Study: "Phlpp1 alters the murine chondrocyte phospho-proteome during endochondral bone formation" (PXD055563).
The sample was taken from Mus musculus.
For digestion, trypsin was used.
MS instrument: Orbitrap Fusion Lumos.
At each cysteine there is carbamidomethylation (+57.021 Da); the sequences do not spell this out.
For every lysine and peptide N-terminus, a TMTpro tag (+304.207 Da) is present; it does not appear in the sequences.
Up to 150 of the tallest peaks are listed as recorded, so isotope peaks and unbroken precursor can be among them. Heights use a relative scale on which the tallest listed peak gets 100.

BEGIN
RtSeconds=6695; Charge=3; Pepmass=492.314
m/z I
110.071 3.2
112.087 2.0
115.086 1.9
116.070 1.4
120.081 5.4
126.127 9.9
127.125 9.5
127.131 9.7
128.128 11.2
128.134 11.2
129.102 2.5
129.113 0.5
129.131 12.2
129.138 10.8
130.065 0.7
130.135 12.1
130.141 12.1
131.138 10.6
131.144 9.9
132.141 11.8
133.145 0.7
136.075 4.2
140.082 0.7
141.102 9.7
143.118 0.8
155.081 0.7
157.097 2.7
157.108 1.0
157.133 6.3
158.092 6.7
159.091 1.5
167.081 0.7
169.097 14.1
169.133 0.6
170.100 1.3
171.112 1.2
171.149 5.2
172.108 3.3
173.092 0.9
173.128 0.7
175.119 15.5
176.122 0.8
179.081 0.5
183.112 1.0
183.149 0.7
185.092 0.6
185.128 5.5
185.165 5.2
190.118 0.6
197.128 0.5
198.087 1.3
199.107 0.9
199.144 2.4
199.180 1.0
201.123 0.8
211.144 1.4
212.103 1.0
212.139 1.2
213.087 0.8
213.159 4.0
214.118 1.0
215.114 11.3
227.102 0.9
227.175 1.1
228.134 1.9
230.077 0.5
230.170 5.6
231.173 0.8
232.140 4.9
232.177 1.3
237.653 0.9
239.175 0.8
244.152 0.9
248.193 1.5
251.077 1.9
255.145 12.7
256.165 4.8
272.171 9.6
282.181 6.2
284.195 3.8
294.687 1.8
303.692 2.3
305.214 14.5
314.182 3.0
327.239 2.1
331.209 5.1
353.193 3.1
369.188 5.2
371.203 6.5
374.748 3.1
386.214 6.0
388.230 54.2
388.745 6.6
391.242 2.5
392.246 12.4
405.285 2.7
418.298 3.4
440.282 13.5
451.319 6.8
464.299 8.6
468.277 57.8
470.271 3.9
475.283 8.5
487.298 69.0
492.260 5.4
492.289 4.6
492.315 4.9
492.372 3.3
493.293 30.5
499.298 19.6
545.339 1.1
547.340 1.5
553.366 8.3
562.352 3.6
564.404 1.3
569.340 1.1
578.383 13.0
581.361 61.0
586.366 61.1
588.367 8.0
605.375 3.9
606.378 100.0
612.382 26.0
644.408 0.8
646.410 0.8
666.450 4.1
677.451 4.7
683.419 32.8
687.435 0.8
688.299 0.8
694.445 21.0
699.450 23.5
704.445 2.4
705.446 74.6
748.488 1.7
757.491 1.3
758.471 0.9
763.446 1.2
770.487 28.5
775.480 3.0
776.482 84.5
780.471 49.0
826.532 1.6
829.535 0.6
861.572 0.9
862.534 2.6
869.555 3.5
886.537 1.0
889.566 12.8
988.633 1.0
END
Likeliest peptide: STLVAIVVGVGR
Conf.: near certain, 99%
PTMs: only the fixed ones
Calculated monoisotopic mass: 1473.9204 Da
Matched intensity: 61%
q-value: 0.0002
Protein: Peptidyl-prolyl cis-trans isomerase FKBP10 (Fkbp10, Q61576)
Protein positions: 85-96
Species: Mus musculus
Order taken from the database: T2-L3
What each peak is:
imm R-NH3 112.087
tag reporter 126.127
tag reporter 127.125
tag reporter 127.131
tag reporter 128.128
tag reporter 128.134
int VG-CO 129.102
imm R 129.113
tag reporter 129.131
tag reporter 129.138
tag reporter 130.135
tag reporter 130.141
tag reporter 131.138
tag reporter 131.144
tag reporter 132.141
tag reporter 133.145
int VA-CO 143.118
int VG 157.097
y1-H2O 157.108
int AI-CO 157.133
y1-NH3 158.092
int VA 171.112
int VV-CO 171.149
y1 175.119
y1 isotope 176.122
int AI 185.128
int LV-CO 185.165
int VV 199.144
int LV 213.159
int GVG 214.118
y2-NH3 215.114
y2 232.140
y5^2+ 244.152
int VVG 256.165
int LVA 284.195
cleaved tag 305.214
y3-NH3 314.182
y3 331.209
y4-NH3 371.203
y4 388.230
b1 392.246
y5-NH3 470.271
b2-H2O 475.283
y5 487.298
parent^3+ 492.315
y6-NH3 569.340
a3 578.383
y6 586.366
b3-H2O 588.367
b3 606.378
a4 677.451
b4-H2O 687.435
y7 699.450
b4 705.446
a5 748.488
b5-H2O 758.471
y8 770.487
b5 776.482
a6 861.572
y9 869.555
b6 889.566
b7 988.633